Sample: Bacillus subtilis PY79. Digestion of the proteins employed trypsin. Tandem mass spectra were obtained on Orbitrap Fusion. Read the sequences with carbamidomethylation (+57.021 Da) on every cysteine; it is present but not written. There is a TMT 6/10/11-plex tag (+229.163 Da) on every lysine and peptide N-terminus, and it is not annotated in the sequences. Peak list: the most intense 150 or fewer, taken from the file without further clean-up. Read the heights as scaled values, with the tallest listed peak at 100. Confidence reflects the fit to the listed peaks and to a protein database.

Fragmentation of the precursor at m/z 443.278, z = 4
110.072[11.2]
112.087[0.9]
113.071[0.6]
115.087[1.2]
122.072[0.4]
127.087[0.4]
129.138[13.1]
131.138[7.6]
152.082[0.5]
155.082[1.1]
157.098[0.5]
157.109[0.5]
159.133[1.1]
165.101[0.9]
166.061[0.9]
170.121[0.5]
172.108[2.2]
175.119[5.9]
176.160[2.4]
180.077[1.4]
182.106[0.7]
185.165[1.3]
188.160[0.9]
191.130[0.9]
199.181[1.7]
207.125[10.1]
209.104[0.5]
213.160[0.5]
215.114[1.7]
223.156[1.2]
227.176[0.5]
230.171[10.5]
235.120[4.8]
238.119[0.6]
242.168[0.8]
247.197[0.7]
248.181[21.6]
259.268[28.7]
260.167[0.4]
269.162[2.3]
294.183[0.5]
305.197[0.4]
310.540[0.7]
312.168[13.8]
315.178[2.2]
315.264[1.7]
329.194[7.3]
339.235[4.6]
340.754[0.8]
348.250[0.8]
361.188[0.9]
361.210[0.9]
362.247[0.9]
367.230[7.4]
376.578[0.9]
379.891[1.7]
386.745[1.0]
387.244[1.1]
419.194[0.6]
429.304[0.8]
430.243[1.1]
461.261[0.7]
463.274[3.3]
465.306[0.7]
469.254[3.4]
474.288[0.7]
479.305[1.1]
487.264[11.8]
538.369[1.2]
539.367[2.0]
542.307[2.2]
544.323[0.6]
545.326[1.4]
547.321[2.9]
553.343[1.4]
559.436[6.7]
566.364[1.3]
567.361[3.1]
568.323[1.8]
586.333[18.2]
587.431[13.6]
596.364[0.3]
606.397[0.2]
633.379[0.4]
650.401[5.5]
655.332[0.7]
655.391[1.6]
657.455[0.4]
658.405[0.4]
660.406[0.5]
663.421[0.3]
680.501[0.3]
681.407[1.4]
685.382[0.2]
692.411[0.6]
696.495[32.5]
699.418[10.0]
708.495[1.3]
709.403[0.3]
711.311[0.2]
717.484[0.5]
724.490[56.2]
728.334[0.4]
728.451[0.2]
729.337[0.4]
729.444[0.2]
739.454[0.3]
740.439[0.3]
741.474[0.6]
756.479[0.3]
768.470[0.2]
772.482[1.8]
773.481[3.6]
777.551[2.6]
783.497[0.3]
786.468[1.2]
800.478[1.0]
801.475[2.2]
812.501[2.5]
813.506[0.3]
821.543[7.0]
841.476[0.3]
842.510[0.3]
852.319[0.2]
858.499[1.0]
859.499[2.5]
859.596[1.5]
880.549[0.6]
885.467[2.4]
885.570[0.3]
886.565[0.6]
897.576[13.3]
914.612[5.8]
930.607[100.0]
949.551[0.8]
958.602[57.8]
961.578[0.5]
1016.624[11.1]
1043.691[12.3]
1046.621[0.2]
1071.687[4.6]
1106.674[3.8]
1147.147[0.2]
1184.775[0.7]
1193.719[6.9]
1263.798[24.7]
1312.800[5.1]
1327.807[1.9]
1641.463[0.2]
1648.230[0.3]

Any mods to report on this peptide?
No modification to report.

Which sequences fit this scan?
KHPHIIVGTPGR
Reliability: 0.99

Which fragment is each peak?
110.07 (imm H) | 112.09 (imm R-NH3) | 127.09 (internal PG-CO) | 129.14 (tag reporter) | 131.14 (tag reporter) | 155.08 (internal PG) | 157.10 (internal VG) | 157.11 (y1-H2O) | 165.10 (y3++) | 175.12 (y1) | 185.17 (internal IV-CO) | 199.18 (internal II-CO) | 207.13 (internal HP-CO) | 213.16 (internal IV) | 215.11 (y2-NH3) | 227.18 (internal II) | 230.17 (intact tag) | 235.12 (internal HP) | 242.17 (b2+++) | 312.17 (y3-NH3) | 329.19 (y3) | 430.24 (y4) | 469.25 (y5-H2O) | 487.26 (y5) | 559.44 (a1) | 568.32 (y6-H2O) | 586.33 (y6) | 587.43 (b1) | 681.41 (y7-H2O) | 696.50 (a2) | 699.42 (y7) | 724.49 (b2) | 812.50 (y8) | 813.51 (y8 isotope) | 821.54 (b3) | 930.61 (a4) | 958.60 (b4) | 1043.69 (a5) | 1046.62 (y10) | 1071.69 (b5) | 1184.78 (b6)

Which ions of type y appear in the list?
y1, y3, y4, y5, y6, y7, y8 and y10.

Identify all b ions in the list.
b1, b2, b3, b4, b5 and b6.

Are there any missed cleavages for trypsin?
1 in total, after K1.